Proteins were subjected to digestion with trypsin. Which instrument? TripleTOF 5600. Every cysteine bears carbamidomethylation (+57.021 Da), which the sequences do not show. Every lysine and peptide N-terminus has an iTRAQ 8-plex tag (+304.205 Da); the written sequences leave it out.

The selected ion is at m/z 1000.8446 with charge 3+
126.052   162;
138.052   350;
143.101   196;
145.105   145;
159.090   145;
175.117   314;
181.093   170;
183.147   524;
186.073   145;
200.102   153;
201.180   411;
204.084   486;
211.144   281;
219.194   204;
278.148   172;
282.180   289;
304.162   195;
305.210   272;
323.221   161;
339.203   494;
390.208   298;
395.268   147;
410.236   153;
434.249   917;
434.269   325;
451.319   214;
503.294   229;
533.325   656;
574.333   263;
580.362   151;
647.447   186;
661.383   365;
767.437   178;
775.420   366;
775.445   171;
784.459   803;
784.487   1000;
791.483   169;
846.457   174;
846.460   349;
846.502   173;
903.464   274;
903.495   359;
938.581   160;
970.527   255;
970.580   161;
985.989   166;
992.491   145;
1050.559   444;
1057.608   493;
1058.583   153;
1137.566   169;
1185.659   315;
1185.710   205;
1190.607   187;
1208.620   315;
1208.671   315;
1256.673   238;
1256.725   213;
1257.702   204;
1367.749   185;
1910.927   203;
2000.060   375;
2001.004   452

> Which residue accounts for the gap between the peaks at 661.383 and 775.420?
Gap 114.037: asparagine (N), residue mass 114.043.

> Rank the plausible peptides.
#1 EVQNAGFSAPTPIQAQSWPIALQSR [99%]

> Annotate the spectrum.
434.249 is b1 | 784.459 is y7 | 533.325 is b2 | 339.203 is internal PIQ | 1050.559 is b7 | 775.420 is b4 | 661.383 is b3 | 903.495 is b6 | 846.460 is b5 | 1185.659 is y10 | 1208.620 is b9 | 175.117 is y1 | 390.208 is y3 | 282.180 is internal PIA | 305.210 is intact tag | 574.333 is y5 | 1256.673 is y11 | 503.294 is y4 | 1190.607 is b9-H2O | 767.437 is y7-NH3 | 1137.566 is b8 | 410.236 is internal PIQA | 395.268 is internal PIAL | 159.090 is immonium W

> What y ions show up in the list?
y1, y3, y4, y5, y7, y10 and y11.